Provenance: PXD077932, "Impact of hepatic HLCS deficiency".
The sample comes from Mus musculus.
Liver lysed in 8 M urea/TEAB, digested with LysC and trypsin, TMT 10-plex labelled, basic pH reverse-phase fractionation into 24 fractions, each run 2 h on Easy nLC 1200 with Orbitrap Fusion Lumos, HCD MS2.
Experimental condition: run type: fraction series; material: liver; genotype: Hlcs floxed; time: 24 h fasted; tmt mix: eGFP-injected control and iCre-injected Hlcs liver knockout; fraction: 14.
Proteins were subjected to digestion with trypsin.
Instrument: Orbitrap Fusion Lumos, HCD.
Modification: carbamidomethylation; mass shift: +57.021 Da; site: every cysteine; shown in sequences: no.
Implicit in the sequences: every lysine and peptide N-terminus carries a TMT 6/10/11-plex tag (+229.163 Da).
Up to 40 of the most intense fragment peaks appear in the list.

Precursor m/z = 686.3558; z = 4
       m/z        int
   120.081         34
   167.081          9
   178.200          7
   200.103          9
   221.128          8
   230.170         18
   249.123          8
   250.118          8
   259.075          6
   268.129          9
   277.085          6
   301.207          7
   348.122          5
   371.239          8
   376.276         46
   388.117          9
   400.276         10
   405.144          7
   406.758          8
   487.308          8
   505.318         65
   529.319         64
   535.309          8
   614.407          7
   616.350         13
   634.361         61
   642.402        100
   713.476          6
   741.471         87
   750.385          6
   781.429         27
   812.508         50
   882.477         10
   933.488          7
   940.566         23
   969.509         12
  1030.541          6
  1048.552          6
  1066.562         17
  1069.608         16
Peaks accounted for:
ion	m/z
imm(F)	120.081
int AQ	200.103
int TF-28	221.128
tag ion	230.170
int TF	249.123
int EM[Oxidation]-18	259.075
int EM[Oxidation]	277.085
b1	301.207
int MTD	348.122
y1	376.276
b2	400.276
int QEM[Oxidation]	405.144
y2-18	487.308
y2	505.318
b3	529.319
a4	614.407
y3-18	616.350
y3	634.361
b4	642.402
a5	713.476
b5	741.471
y4	781.429
b6	812.508
y5	882.477
b7	940.566
y6	969.509
y7-18	1048.552
y7	1066.562
b8	1069.608
Peptide candidates:
  AVEIVAQEM[Oxidation]MTDLPSTFEEK	50%
  AVEIVAQEMM[Oxidation]TDLPSTFEEK	45%
The peaks do not settle the modification site.
From protein: Sterol carrier protein 2 (Scp2, P32020)
Protein positions: 251-270
Neutral mass: 2741.394 Da